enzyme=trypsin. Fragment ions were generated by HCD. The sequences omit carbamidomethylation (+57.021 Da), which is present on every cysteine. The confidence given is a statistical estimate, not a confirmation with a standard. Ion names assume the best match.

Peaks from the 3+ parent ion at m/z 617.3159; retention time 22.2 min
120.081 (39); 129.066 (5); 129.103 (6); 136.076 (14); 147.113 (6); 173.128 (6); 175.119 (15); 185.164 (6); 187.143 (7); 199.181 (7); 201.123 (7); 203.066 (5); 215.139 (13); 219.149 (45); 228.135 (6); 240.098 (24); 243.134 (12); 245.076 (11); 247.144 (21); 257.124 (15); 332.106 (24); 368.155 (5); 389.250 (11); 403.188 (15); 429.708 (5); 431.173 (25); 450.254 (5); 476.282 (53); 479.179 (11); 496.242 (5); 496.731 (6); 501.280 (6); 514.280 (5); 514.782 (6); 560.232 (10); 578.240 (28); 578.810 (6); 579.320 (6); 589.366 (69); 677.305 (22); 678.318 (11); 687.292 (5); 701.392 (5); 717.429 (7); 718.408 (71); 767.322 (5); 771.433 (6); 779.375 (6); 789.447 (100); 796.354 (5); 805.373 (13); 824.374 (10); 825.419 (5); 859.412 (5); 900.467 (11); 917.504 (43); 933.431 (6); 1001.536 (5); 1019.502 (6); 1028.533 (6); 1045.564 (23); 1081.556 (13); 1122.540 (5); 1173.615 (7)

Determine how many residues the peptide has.
Length: 16 residues.

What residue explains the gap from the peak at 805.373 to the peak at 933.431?
That is a gap of 128.058, so it matches glutamine (Q) (residue mass 128.059).

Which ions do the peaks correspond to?
175.119 [y1+] | 389.250 [y3+] | 476.282 [y4+] | 589.366 [y5+] | 718.408 [y6+] | 789.447 [y7+] | 917.504 [y8+] | 1045.564 [y9+] | 1173.615 [y10+] | 247.144 [b2+] | 578.240 [b5+] | 805.373 [b7+] | 933.431 [b8+] | 771.433 [y7-H2O+] | 450.254 [y8-H2O++] | 1028.533 [y9-NH3+] | 514.280 [y9-H2O++] | 560.232 [b5-H2O+] | 219.149 [a2+] | 173.128 [int(LS-CO)] | 187.143 [int(TI-CO)] | 201.123 [int(LS)] | 203.066 [int(SD)] | 215.139 [int(TI)] | 228.135 [int(VQ)] | 243.134 [int(Q(+0.98)L)] | 245.076 [int(DE)] | 257.124 [int(QQ)] | 332.106 [int(SDE)] | 479.179 [int(FSDE)] | 120.081 [imm(F)] | 514.782 [y9-H2O++ isotope]

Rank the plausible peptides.
#1 VFSDEVQQQAQ(+0.98)LSTIR - 99%

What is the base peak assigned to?
The ion y7+ gives the peak at m/z 789.447; it corresponds to the last 7 residues (AQLSTIR), charge 1+.